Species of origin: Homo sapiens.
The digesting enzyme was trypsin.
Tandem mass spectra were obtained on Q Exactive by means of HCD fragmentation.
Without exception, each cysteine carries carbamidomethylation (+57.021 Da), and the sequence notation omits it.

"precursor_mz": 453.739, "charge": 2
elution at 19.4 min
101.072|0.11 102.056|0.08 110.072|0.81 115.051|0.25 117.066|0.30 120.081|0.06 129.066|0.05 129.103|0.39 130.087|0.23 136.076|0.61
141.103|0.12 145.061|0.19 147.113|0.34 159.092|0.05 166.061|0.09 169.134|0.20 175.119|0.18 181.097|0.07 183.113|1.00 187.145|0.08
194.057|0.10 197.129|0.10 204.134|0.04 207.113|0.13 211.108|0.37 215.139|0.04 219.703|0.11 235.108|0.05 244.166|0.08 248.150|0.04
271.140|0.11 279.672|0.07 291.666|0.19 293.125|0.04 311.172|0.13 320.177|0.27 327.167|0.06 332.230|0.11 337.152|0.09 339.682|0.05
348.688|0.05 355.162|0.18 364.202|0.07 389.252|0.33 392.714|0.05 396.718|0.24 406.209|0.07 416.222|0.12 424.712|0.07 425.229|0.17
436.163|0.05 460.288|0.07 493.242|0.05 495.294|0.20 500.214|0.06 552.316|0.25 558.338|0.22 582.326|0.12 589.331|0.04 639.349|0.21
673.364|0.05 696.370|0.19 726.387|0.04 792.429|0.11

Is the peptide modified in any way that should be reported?
Yes. What should be reported: cyclisation to pyroglutamate on the N-terminus and a diglycine remnant of ubiquitin on K6.

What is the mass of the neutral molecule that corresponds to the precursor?
Neutral mass = 2 × (m/z − 1.00728) = 905.463 Da.

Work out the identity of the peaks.
147.113: y1 +K | 389.252: y2 +K[GG] | 552.316: y3 +Y | 639.349: y4 +S | 320.177: y4(2+) | 696.370: y5 +G | 348.688: y5(2+) | 211.108: b2 +[Gln->pyro-Glu]-QV | 355.162: b4 +GS | 129.103: y1-H2O | 130.087: y1-NH3 | 311.172: y4-H2O(2+) | 339.682: y5-H2O(2+) | 337.152: b4-H2O | 500.214: b5-H2O | 183.113: a2 | 327.167: a4 | 117.066: internal GS-CO | 145.061: internal GS | 406.209: internal YK[GG] | 493.242: internal SYK[GG] | 101.072: imm. Q | 136.076: imm. Y

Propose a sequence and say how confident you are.
[Gln->pyro-Glu]-QVGSYK[GG]K
ID confidence: almost certain

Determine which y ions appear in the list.
y1, y2, y3, y4 and y5.

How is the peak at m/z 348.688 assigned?
m/z 348.688 corresponds to y5(2+), i.e. the last 5 residues (GSYKK), charge 2+.

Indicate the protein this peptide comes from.
Interleukin enhancer-binding factor 2 (ILF2, Q12905), residues 104 to 110.